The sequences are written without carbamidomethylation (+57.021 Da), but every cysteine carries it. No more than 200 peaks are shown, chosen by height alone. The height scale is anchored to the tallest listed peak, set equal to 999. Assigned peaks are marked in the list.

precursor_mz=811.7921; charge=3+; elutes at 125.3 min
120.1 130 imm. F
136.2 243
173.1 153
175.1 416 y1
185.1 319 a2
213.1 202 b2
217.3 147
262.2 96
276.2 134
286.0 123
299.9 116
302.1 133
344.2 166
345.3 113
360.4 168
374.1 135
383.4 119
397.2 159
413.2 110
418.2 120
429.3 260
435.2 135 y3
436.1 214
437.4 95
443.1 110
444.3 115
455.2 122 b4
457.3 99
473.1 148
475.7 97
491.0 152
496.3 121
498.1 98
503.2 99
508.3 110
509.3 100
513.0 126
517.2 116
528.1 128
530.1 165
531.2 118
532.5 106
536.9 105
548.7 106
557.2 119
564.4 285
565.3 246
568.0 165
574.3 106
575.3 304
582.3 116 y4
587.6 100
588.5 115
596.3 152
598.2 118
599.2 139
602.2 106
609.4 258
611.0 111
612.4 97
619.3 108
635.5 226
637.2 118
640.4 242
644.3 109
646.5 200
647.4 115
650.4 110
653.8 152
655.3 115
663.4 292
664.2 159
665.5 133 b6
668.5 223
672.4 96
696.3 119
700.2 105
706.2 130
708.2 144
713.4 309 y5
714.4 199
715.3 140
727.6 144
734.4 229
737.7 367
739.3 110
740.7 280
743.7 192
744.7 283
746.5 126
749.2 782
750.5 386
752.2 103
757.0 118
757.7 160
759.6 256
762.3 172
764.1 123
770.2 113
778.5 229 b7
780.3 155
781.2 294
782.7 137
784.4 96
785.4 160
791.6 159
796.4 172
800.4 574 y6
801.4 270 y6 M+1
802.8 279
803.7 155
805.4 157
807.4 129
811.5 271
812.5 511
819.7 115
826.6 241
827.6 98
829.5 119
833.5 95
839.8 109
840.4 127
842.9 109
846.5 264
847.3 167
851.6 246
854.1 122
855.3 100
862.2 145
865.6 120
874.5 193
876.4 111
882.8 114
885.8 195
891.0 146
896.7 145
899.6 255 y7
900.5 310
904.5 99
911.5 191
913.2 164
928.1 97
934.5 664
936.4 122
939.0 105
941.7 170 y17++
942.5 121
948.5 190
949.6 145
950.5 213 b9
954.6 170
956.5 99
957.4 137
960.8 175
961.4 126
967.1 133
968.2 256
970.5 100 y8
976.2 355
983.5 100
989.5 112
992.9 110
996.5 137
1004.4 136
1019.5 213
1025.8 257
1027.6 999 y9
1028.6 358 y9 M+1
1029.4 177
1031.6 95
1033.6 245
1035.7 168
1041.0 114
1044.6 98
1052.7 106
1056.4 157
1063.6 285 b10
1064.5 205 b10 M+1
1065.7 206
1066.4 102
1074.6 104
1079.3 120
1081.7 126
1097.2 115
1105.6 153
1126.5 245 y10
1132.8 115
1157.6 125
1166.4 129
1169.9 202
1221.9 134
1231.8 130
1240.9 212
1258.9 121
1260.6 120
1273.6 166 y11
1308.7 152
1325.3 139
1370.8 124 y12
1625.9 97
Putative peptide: VILEPLIGDLPFVGAVSMFFIR (confident, 99%)
Theoretical neutral mass: 2432.3542 Da | Cleavages seen: 17 of 21 | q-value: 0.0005 | Source protein: Extended synaptotagmin-1 (ESYT1, Q9BSJ8) | Protein positions: 245-266 | Species: Homo sapiens | Observed mass: 2432.354 Da

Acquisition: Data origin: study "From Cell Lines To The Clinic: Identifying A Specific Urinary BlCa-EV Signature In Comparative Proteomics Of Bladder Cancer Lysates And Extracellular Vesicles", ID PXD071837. Species of origin: Homo sapiens. The digesting enzyme was trypsin. Acquired on Orbitrap Eclipse with HCD. Fragments were measured at unit resolution, so match them within 0.5 m/z.